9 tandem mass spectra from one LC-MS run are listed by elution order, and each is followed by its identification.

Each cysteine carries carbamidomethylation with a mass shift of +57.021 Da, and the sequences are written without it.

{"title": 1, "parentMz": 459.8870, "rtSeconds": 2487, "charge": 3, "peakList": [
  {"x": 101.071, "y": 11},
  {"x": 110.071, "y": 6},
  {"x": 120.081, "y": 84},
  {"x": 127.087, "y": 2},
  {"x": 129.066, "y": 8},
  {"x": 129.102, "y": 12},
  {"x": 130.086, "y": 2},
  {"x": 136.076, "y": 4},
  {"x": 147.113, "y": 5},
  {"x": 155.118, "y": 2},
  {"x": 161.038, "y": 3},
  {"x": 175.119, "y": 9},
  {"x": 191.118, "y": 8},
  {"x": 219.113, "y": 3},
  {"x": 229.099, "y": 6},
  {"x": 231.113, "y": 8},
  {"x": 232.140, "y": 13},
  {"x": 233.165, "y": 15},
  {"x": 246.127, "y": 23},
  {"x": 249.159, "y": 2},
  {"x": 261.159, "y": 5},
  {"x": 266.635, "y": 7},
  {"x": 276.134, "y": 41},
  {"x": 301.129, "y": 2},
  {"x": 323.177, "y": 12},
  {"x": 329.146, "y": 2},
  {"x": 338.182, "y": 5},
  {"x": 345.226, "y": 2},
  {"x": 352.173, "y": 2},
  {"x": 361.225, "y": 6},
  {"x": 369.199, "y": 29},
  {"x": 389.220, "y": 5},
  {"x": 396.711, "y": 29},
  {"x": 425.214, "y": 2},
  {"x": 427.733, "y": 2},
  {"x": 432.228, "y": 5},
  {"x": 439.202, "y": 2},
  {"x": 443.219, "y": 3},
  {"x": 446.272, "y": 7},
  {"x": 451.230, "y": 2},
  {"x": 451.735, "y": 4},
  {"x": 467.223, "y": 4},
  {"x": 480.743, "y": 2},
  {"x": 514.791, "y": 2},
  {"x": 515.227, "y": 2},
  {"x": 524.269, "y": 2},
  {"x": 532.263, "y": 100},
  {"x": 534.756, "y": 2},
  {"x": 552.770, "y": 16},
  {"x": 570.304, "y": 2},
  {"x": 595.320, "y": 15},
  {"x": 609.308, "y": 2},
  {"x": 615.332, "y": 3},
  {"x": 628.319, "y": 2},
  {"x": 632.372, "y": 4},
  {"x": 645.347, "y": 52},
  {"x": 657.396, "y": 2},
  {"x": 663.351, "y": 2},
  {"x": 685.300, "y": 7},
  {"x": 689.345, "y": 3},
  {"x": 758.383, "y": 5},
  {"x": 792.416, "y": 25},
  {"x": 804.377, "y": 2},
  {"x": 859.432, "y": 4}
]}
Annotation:
136.076	Imm-Y
175.119	y(1)
246.127	a(2)
338.182	y(2)
467.223	y(3)
480.743	y(7) 2+
552.770	y(9) 2+
595.320	y(4)
609.308	y(10) 2+
758.383	y(5)
859.432	y(6)
ID: CIGSTTYKEYR [strong, 90%]
Mass error: -0.2 ppm
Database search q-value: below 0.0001
Likely interfering peptide: GAFIYHGR [z=2] - b(2) 129.066, y(2) 232.140, b(3) 276.134, y(3) 369.199, b(4) 389.220, y(4) 532.263, y(5) 645.347, b(6) 689.345, y(6) 792.416

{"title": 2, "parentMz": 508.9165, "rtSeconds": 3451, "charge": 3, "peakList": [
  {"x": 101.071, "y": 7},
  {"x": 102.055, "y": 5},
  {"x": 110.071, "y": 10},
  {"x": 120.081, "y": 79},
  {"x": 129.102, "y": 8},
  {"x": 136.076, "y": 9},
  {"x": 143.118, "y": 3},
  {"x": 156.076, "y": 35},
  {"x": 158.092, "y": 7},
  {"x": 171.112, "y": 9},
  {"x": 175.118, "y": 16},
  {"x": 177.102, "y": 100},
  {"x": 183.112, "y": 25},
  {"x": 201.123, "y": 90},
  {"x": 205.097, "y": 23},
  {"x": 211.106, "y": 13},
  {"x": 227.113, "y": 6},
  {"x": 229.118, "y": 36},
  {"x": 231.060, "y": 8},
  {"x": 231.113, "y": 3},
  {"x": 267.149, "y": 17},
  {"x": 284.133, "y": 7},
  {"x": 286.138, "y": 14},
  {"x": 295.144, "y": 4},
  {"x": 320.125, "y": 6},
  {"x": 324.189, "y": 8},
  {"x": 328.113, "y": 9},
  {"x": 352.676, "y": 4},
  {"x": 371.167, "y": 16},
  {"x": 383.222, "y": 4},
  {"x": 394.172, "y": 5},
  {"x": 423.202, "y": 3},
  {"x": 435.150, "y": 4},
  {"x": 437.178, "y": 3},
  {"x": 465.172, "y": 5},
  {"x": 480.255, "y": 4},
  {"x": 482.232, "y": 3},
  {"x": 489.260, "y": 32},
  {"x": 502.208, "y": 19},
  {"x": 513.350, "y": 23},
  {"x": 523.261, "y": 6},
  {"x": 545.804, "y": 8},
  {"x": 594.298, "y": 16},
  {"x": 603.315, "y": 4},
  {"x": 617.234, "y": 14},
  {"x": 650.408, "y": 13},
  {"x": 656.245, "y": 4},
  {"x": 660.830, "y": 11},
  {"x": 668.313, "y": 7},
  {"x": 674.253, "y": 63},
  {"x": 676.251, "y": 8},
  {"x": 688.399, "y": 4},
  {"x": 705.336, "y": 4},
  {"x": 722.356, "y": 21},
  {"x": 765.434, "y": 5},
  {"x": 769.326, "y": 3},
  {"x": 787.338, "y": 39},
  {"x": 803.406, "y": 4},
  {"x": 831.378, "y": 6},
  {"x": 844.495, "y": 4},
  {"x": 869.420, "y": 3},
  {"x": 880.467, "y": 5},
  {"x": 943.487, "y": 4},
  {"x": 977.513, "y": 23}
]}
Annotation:
110.071	Imm-H
120.081	Imm-F
158.092	y(1)-NH3
175.118	y(1)
177.102	a(2)
205.097	b(2)
320.125	b(3)
328.113	int. PDD
383.222	y(6) 2+
435.150	b(4)
465.172	int. PDDH
480.255	y(8)-H2O 2+
489.260	y(8) 2+
513.350	y(4)
545.804	y(9) 2+
603.315	y(10) 2+
650.408	y(5)
660.830	y(11) 2+
765.434	y(6)
880.467	y(7)
977.513	y(8)
ID: GFDDLPDDHPLKR [very strong, 99%]
Mass error: -6.0 ppm
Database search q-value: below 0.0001
Likely interfering peptide: EVLGDMSGAH [z=2] - y(1) 156.076, y(2) 227.113, b(2) 229.118, y(3) 284.133, y(4) 371.167, y(5) 502.208, y(6) 617.234, y(7) 674.253, y(8) 787.338

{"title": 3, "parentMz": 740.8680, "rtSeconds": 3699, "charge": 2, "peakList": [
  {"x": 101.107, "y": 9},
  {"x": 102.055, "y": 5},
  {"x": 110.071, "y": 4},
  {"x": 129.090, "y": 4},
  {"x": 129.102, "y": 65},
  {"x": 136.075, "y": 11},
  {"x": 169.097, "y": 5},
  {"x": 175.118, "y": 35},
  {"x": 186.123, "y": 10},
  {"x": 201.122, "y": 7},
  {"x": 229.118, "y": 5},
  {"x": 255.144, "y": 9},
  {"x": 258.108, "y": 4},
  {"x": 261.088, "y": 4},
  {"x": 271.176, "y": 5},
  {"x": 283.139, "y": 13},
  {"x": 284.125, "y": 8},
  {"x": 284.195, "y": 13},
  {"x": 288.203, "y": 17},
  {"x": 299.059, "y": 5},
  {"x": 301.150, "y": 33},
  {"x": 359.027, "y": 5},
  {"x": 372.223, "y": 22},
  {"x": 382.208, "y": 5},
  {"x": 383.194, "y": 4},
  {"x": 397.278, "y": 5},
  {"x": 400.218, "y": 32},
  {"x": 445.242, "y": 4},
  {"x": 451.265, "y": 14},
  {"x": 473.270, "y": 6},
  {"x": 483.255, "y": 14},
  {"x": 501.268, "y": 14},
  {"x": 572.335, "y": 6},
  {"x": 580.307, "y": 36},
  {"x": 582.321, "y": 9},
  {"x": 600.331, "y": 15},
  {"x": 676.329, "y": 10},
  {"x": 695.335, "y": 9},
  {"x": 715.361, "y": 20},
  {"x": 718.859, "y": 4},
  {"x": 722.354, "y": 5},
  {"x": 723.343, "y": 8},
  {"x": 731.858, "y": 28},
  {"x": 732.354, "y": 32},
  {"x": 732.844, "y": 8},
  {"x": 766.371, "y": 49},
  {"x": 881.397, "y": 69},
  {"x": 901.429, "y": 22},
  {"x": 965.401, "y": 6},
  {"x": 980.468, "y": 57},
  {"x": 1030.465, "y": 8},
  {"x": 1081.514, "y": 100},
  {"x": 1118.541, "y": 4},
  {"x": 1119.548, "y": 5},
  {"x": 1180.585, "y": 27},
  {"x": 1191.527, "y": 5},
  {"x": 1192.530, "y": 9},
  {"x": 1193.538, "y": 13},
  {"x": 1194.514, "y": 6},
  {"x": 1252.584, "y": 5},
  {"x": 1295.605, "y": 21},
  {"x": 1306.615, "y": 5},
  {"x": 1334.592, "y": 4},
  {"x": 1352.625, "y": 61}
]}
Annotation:
101.107	a(1)
102.055	Imm-E
136.075	Imm-Y
169.097	b(2)-NH3
175.118	y(1)
186.123	b(2)
201.122	int. VT
271.176	y(2)-NH3
283.139	b(3)-H2O
284.125	b(3)-NH3
288.203	y(2)
301.150	b(3)
372.223	a(4)
382.208	b(4)-H2O
383.194	b(4)-NH3
400.218	b(4)
451.265	y(3)
473.270	a(5)
483.255	b(5)-H2O
501.268	b(5)
572.335	a(6)
580.307	y(4)
582.321	b(6)-H2O
600.331	b(6)
695.335	y(5)
715.361	b(7)
731.858	prec-H2O 2+
732.354	prec-NH3 2+
766.371	y(6)
881.397	y(7)
901.429	b(9)
980.468	y(8)
1030.465	b(10)
1081.514	y(9)
1180.585	y(10)
1193.538	b(11)
1295.605	y(11)
1306.615	b(12)
1352.625	y(12)
ID: KGDVTVDADEYIR [very strong, 99%]
Mass error: +0.6 ppm
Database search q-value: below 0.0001

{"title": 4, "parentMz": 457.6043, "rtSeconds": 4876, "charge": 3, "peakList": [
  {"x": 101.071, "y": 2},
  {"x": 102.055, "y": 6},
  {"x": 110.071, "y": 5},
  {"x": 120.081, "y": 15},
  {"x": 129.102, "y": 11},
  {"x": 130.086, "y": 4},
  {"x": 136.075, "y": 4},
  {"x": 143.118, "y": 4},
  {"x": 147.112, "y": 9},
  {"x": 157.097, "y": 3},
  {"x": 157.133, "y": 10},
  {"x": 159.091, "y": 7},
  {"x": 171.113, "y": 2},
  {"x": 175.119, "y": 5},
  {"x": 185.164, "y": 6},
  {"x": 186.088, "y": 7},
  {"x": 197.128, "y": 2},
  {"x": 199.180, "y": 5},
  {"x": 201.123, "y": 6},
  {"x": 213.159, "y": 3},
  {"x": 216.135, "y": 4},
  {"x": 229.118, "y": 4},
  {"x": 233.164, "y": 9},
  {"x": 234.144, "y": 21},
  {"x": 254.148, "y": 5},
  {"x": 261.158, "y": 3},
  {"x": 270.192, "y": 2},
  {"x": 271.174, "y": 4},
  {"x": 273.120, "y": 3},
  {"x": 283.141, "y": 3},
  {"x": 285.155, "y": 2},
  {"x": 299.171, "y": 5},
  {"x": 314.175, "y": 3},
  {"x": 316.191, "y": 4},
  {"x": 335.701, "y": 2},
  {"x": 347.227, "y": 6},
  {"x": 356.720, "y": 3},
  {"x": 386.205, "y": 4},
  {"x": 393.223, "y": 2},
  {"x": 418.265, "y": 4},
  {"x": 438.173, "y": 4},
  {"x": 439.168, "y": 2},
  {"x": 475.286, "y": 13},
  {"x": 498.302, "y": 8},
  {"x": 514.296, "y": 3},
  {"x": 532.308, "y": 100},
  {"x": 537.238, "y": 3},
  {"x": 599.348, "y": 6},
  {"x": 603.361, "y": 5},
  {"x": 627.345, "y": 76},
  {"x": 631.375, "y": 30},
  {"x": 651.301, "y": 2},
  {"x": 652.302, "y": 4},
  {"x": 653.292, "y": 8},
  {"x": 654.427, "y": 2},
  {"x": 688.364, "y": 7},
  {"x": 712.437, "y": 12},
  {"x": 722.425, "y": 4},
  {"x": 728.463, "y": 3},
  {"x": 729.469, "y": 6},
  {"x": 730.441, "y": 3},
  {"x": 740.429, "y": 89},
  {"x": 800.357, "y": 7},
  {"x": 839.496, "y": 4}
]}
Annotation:
102.055	Imm-E
129.102	y(1)-H2O
130.086	y(1)-NH3
147.112	y(1)
157.097	int. VG
185.164	int. LV-CO
186.088	int. GGA
201.123	y(4)-NH3 2+
213.159	int. LV
216.135	y(2)-H2O
229.118	int. VE
234.144	y(2)
270.192	b(2)
285.155	int. VGGA
299.171	int. GGAL
314.175	b(5) 2+
316.191	y(7) 2+
347.227	y(3)
418.265	y(4)
475.286	y(5)
498.302	b(4)
514.296	y(6)-H2O
532.308	y(6)
599.348	a(5)
627.345	b(5)
631.375	y(7)
712.437	a(6)
740.429	b(6)
839.496	b(7)
ID: IRVEELVGGALSK [very strong, 99%]
Mass error: -1.3 ppm
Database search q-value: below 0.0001
Likely interfering peptide: HDGQVLDPLFAR [z=3] - y(1) 175.119, y(3) 393.223, b(4) 438.173, b(5) 537.238, y(5) 603.361

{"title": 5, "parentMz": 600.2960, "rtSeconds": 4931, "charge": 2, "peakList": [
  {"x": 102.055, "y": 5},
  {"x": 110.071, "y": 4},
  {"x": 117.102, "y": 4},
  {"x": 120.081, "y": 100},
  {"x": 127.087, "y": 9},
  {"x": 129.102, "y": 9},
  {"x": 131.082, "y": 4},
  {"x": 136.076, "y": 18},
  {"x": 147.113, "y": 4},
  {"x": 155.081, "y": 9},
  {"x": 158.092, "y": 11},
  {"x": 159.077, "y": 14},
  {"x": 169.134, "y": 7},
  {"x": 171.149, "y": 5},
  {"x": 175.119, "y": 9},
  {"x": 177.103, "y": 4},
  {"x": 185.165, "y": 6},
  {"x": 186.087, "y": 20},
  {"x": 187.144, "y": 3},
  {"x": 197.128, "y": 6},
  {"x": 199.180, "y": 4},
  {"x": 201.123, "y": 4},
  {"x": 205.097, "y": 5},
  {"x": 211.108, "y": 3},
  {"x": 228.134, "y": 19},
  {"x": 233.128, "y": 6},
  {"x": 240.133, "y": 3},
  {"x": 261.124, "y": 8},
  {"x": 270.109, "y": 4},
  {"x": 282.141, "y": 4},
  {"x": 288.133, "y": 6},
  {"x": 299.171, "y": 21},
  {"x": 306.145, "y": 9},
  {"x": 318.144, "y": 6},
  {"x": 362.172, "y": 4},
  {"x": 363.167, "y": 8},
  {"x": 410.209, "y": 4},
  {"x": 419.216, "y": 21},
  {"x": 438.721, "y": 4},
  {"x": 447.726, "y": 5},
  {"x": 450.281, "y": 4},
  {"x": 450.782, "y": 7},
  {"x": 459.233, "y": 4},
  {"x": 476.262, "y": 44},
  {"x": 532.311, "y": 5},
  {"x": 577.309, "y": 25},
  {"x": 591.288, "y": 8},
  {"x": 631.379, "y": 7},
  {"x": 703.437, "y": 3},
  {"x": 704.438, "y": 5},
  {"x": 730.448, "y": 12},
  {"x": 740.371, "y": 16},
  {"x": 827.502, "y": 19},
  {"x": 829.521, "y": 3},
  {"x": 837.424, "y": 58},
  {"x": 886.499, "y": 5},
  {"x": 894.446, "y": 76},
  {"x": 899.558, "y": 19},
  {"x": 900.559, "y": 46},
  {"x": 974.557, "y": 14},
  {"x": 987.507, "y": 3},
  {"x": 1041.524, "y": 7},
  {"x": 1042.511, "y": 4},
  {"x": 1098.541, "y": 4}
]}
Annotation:
120.081	Imm-F
127.087	int. GP-CO
131.082	a(2)
136.076	Imm-Y
155.081	int. GP
158.092	y(1)-NH3
159.077	b(2)
175.119	y(1)
177.103	int. GF-CO
205.097	int. GF
233.128	int. PY-CO
261.124	int. PY
288.133	b(3)-H2O
306.145	b(3)
318.144	int. GPY
362.172	int. PYT
363.167	b(4)
410.209	y(7)-H2O 2+
419.216	y(7) 2+
438.721	y(8)-H2O 2+
447.726	y(8) 2+
459.233	y(4)-NH3
476.262	y(4)
577.309	y(5)
591.288	prec-H2O 2+
740.371	y(6)
837.424	y(7)
894.446	y(8)
1041.524	y(9)
1098.541	y(10)
ID: TGFGPYTPGFR [very strong, 99%]
Mass error: +0.3 ppm
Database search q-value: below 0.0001

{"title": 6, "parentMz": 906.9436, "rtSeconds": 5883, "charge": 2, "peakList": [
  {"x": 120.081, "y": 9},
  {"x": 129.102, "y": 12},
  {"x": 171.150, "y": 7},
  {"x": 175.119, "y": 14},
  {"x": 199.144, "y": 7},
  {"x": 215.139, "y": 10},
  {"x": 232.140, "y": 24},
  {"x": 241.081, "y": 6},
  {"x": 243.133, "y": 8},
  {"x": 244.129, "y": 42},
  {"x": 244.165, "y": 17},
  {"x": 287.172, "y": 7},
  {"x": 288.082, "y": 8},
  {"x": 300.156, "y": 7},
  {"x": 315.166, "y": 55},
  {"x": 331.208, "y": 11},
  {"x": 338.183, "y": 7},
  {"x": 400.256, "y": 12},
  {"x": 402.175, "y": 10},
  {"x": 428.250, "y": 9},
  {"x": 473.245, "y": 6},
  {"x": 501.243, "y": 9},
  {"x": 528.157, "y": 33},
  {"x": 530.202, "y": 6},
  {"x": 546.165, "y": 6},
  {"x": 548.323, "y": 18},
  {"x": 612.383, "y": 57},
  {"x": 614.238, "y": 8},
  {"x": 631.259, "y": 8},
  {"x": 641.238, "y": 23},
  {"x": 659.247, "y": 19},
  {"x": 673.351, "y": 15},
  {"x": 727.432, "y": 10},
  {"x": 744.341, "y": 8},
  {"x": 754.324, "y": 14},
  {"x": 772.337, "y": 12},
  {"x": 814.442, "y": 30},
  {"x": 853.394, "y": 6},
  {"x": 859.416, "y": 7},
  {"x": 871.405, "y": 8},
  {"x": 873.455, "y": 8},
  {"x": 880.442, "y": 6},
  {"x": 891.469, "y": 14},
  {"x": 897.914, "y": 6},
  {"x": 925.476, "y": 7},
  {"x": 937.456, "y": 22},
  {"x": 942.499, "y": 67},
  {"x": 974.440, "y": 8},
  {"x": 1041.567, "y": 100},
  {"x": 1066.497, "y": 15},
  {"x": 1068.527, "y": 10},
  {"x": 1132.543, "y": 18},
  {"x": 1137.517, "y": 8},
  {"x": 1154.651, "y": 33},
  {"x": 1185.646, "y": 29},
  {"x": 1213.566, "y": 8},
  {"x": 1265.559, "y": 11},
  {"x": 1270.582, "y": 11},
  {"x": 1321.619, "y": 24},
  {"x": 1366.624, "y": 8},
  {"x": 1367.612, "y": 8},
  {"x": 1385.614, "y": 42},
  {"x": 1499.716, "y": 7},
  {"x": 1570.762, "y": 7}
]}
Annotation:
175.119	y(1)
232.140	y(2)
241.081	b(2)-H2O
288.082	int. GDD
331.208	y(3)
528.157	b(5)-H2O
546.165	b(5)
612.383	y(6)
631.259	a(6)
641.238	b(6)-H2O
659.247	b(6)
744.341	a(7)
754.324	b(7)-H2O
772.337	b(7)
814.442	y(8)
853.394	b(8)-H2O
871.405	b(8)
925.476	y(9)-NH3
942.499	y(9)
1041.567	y(10)
1154.651	y(11)
ID: EEGDDLIVQSDPALVGR [strong, 90%]
Mass error: -9.6 ppm
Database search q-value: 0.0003
Likely interfering peptide: SGVAINGFEGGQM[Oxidation]PIYR [z=2] - b(3) 244.129, b(4) 315.166, y(2) 338.183, b(5) 428.250, y(8) 937.456, y(9) 1066.497, y(10) 1213.566, y(11) 1270.582

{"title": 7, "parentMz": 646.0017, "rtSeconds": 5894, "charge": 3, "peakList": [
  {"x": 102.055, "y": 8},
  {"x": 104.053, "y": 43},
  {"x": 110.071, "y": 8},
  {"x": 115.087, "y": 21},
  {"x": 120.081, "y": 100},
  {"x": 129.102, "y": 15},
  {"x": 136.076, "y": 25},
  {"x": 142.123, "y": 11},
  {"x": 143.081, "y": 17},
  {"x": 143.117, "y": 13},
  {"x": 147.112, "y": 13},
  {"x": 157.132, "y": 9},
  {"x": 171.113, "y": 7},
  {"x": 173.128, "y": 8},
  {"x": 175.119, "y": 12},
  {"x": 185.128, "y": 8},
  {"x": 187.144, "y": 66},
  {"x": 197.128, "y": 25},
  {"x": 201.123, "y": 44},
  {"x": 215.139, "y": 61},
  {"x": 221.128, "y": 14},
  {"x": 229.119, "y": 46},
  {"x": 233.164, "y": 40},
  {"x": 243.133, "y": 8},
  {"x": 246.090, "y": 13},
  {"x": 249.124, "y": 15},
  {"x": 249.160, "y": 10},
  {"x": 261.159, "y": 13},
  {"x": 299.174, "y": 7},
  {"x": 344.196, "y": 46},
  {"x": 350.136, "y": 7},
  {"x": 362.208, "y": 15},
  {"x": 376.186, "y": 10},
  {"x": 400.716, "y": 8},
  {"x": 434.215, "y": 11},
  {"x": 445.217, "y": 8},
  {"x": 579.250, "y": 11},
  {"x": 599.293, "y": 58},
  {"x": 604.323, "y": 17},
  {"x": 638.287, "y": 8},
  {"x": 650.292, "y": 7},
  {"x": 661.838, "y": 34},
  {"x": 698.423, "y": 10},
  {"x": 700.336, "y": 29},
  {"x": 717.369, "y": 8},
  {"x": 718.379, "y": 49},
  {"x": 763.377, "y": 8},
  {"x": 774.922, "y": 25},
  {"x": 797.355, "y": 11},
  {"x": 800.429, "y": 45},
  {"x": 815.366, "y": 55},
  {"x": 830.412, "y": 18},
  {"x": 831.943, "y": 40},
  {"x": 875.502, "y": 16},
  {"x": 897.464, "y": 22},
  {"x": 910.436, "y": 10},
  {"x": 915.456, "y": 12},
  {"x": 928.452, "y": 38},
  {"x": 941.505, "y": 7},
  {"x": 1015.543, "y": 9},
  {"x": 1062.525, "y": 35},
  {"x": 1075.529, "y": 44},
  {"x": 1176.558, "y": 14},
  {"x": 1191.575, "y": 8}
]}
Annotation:
102.055	Imm-E
104.053	Imm-M
115.087	a(2)
136.076	Imm-Y
143.081	b(2)
175.119	y(1)
604.323	y(10) 2+
661.838	y(11) 2+
718.379	y(12) 2+
774.922	y(13) 2+
831.943	y(14) 2+
897.464	y(15) 2+
ID: AAMNLIDAERAELLYSR [strong, 90%]
Mass error: -2.6 ppm
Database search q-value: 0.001
Likely interfering peptide: VEFDPQLWEK [z=2] - y(1) 147.112, b(2) 229.119, b(3) 376.186, y(6) 800.429, y(7) 915.456, y(8) 1062.525

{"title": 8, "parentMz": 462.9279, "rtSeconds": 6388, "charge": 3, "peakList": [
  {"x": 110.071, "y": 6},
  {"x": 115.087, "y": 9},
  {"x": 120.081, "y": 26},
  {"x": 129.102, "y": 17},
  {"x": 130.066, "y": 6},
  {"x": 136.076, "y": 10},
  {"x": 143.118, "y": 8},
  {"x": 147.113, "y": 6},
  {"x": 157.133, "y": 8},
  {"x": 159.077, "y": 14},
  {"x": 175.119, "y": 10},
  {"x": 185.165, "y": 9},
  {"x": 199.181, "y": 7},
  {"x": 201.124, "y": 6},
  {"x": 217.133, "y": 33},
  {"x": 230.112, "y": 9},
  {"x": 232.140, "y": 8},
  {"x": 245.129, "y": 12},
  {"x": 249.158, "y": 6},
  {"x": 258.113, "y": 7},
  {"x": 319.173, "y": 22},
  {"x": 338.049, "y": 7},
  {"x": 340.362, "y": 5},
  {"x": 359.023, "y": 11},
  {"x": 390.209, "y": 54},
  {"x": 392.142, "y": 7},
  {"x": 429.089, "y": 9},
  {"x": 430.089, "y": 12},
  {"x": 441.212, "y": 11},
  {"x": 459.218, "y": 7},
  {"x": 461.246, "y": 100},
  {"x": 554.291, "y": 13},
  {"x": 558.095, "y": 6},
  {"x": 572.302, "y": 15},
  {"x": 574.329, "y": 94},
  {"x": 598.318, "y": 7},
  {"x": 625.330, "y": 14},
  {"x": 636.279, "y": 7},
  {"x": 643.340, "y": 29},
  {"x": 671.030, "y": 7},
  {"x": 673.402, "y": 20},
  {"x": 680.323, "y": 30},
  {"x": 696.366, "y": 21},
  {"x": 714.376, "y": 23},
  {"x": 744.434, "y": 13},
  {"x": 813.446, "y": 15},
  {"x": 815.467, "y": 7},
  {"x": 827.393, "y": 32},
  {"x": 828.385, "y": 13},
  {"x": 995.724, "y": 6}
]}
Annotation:
159.077	b(2)
175.119	y(1)
230.112	b(3)
232.140	y(2)
319.173	y(3)
390.209	y(4)
441.212	b(6)-H2O
459.218	b(6)
461.246	y(5)
554.291	b(7)-H2O
572.302	b(7)
574.329	y(6)
625.330	b(8)-H2O
643.340	b(8)
673.402	y(7)
696.366	b(9)-H2O
714.376	b(9)
744.434	y(8)
813.446	b(10)
815.467	y(9)
ID: TGAASALAAVLAASGR [very strong, 99%]
Mass error: -0.6 ppm
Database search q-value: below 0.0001

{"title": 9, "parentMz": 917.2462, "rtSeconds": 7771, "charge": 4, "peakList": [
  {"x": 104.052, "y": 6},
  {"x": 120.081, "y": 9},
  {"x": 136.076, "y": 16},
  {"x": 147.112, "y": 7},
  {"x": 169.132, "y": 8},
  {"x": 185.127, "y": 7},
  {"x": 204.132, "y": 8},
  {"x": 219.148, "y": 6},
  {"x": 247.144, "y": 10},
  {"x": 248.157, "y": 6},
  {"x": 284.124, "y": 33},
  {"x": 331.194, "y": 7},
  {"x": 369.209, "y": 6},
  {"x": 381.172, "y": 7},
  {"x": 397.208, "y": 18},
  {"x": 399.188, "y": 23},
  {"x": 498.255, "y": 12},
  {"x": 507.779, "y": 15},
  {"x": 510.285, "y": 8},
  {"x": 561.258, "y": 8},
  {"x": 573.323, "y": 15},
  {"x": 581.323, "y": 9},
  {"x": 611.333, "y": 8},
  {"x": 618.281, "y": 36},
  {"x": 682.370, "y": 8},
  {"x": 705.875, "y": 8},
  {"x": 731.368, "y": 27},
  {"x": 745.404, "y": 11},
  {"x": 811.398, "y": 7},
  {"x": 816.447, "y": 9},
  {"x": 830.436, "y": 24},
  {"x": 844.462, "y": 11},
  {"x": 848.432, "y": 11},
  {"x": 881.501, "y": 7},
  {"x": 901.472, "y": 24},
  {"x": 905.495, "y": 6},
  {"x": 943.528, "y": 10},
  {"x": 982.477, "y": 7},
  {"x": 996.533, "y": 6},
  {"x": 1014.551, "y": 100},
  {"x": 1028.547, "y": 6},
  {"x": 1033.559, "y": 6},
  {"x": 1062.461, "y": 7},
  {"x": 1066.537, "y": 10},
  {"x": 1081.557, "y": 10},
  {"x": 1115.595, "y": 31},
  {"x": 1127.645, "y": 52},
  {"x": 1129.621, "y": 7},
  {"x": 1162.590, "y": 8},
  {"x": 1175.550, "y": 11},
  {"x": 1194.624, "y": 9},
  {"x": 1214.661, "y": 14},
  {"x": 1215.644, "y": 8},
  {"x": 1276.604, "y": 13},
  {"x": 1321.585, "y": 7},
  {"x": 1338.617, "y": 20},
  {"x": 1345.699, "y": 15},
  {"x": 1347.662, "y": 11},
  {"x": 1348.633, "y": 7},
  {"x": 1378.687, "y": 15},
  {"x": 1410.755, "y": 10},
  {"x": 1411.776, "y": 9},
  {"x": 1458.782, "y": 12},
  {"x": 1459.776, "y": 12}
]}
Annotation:
104.052	Imm-M
120.081	Imm-F
147.112	y(1)
185.127	int. AI
219.148	a(2)
247.144	b(2)
248.157	y(2)
284.124	int. APD
397.208	int. APDL
399.188	int. PVSD
498.255	int. PVSDV
507.779	y(10) 2+
573.323	y(5)
745.404	y(7)
816.447	y(8)
844.462	b(9)
943.528	b(10)
996.533	b(11)-H2O
1014.551	b(11)
1115.595	y(11)
1127.645	b(12)
1214.661	y(12)
1345.699	y(13)
1411.776	y(28) 2+
1458.782	y(14)
1459.776	y(14) 13C
ID: FVVGPVTSGVAIPVSDVLAENGVLMVTPTATAPDLTK [strong, 90%]
Mass error: -2.2 ppm
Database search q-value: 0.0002
Likely interfering peptide: VTALDNADFDLYPGEILAVIGDNGAGK [z=3] - y(2) 204.132, y(6) 561.258, y(7) 618.281, y(8) 731.368, y(9) 830.436, y(10) 901.472, b(11) 1175.550, b(12) 1338.617, y(15) 1410.755

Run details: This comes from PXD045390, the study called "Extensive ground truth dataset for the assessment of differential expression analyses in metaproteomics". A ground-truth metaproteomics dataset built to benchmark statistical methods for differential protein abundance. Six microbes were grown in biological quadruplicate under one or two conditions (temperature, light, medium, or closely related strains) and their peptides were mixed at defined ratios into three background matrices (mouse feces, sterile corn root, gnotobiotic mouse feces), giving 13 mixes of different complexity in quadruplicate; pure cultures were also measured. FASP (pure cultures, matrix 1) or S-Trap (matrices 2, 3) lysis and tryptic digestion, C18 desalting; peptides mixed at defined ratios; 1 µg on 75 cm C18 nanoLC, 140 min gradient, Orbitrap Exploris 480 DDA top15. Digestion was done with trypsin. Fragment spectra were generated by HCD and measured on Orbitrap Exploris 480.